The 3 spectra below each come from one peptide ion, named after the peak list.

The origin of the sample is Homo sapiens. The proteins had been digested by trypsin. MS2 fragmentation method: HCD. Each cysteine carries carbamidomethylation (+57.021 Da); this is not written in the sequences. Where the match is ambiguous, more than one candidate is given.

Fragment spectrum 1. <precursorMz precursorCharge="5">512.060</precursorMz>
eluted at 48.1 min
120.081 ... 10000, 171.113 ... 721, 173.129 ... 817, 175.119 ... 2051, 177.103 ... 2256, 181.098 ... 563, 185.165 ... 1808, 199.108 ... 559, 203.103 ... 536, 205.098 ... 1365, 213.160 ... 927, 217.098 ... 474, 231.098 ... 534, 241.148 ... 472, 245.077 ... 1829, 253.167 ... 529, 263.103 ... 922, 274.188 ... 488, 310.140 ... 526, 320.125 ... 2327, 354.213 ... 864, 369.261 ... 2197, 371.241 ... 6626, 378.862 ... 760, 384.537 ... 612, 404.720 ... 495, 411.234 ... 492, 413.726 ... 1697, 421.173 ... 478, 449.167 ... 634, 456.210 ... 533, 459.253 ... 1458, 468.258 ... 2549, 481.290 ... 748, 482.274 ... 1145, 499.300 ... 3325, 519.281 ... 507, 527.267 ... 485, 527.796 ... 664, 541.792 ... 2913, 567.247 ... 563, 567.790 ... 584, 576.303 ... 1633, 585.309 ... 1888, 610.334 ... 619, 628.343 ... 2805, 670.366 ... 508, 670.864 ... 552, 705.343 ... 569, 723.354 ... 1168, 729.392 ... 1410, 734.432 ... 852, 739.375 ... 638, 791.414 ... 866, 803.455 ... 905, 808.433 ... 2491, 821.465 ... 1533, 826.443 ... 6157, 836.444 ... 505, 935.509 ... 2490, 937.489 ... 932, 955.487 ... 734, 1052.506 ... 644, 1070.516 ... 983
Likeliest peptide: VLRPPGGGSNFSLGFDEPTEQPVR, 90%
Bond coverage: 17 of 23; Protein: Jupiter microtubule associated homolog 1 (JPT1, Q9UK76); Residues: 20-43; Residues whose order the peaks leave open: V1-L2, P4-G8, L13-G14
Annotated peaks: {"120.081": "F immonium", "171.113": "internal LG", "175.119": "y1+", "177.103": "internal GF-CO", "181.098": "internal PT-H2O", "185.165": "a2+", "199.108": "internal PT", "203.103": "internal TE-CO", "205.098": "internal GF", "213.160": "b2+", "231.098": "internal TE", "245.077": "internal DE", "263.103": "internal FD", "274.188": "y2+", "320.125": "internal GFD", "354.213": "y3-NH3+", "369.261": "b3+", "371.241": "y3+", "404.720": "y7-H2O++", "411.234": "b9++", "413.726": "y7++", "449.167": "internal GFDE", "456.210": "internal PTEQ", "459.253": "b10-H2O++", "468.258": "b10++", "481.290": "y4-H2O+", "482.274": "y4-NH3+", "499.300": "y4+", "541.792": "b11++", "576.303": "b12-H2O++", "585.309": "b12++", "610.334": "y5-H2O+", "628.343": "y5+", "670.366": "b14++", "670.864": "b14++ M+1", "729.392": "y6+", "734.432": "b8+", "803.455": "b9-H2O+", "808.433": "y7-H2O+", "821.465": "b9+", "826.443": "y7+", "935.509": "b10+", "955.487": "y8+", "1052.506": "y9-H2O+", "1070.516": "y9+"}

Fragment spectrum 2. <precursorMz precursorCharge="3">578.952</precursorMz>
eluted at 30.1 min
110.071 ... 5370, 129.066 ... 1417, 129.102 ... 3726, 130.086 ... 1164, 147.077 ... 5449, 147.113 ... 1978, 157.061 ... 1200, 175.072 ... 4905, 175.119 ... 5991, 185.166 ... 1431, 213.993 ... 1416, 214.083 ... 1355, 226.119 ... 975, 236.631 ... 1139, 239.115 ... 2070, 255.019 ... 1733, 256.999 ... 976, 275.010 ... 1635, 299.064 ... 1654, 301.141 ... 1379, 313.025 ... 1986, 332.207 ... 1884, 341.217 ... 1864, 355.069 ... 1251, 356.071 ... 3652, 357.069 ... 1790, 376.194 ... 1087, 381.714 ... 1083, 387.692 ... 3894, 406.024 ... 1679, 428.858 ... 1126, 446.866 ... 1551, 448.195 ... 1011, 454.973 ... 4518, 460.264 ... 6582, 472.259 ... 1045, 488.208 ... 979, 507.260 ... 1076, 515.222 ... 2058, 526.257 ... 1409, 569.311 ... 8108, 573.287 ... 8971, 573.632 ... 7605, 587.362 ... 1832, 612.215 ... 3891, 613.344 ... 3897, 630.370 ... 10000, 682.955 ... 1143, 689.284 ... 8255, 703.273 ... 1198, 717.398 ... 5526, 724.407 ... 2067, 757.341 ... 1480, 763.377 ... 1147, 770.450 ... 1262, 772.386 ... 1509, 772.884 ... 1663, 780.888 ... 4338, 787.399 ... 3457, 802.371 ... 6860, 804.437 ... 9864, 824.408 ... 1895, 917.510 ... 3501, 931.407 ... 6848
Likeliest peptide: SSGGREDLESSGLQR(+0.98)R, 95%
Bond coverage: 10 of 15; Protein: Jupiter microtubule associated homolog 1 (JPT1, Q9UK76); Residues: 70-85; Residues whose order the peaks leave open: G3-D7, G12-L13
Annotated peaks: {"147.077": "a2+", "157.061": "b2-H2O+", "175.072": "b2+", "175.119": "y1+", "214.083": "b3-H2O+", "332.207": "y2+", "460.264": "y3+", "613.344": "y5-NH3+", "630.370": "y5+", "689.284": "b7+", "717.398": "y6+", "772.386": "y14-NH3++", "772.884": "y14-NH3++ M+1", "780.888": "y14++", "787.399": "y7-NH3+", "802.371": "b8+", "804.437": "y7+", "824.408": "y15++", "931.407": "b9+"}

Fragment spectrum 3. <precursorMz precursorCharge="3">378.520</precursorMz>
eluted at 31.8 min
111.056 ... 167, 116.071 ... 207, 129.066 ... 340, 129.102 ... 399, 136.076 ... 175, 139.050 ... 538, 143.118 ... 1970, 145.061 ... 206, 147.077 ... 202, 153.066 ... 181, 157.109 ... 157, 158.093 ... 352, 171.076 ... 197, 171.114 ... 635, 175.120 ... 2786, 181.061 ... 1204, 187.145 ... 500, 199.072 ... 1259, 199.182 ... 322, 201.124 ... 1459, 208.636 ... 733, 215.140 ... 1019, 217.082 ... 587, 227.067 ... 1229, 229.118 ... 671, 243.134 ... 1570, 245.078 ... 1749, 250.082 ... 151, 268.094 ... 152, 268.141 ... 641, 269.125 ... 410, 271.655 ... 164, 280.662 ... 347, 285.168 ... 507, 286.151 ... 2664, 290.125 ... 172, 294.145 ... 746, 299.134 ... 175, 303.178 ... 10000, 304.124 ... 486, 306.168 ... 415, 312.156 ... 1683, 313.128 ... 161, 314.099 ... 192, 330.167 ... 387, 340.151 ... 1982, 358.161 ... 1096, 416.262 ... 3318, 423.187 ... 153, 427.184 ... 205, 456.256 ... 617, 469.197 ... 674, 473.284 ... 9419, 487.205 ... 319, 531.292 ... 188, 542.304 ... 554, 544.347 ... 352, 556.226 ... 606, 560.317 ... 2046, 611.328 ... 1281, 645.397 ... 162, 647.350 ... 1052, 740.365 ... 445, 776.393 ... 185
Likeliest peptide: EDLESSGLQR, 99%
Bond coverage: 8 of 9; Protein: Jupiter microtubule associated homolog 1 (JPT1, Q9UK76); Residues: 75-84; Residues whose order the peaks leave open: E1-D2
Annotated peaks: {"143.118": "internal GL-CO", "145.061": "internal SG", "157.109": "y1-H2O+", "158.093": "y1-NH3+", "171.114": "internal GL", "175.120": "y1+", "201.124": "internal DL-CO", "208.636": "y3++", "215.140": "internal LE-CO", "217.082": "a2+", "227.067": "b2-H2O+", "229.118": "internal DL", "243.134": "internal LE", "245.078": "b2+", "271.655": "y5-H2O++", "280.662": "y5++", "285.168": "y2-H2O+", "286.151": "y2-NH3+", "303.178": "y2+", "330.167": "a3+", "340.151": "b3-H2O+", "358.161": "b3+", "416.262": "y3+", "456.256": "y4-NH3+", "469.197": "b4-H2O+", "473.284": "y4+", "487.205": "b4+", "542.304": "y5-H2O+", "556.226": "b5-H2O+", "560.317": "y5+", "647.350": "y6+", "776.393": "y7+"}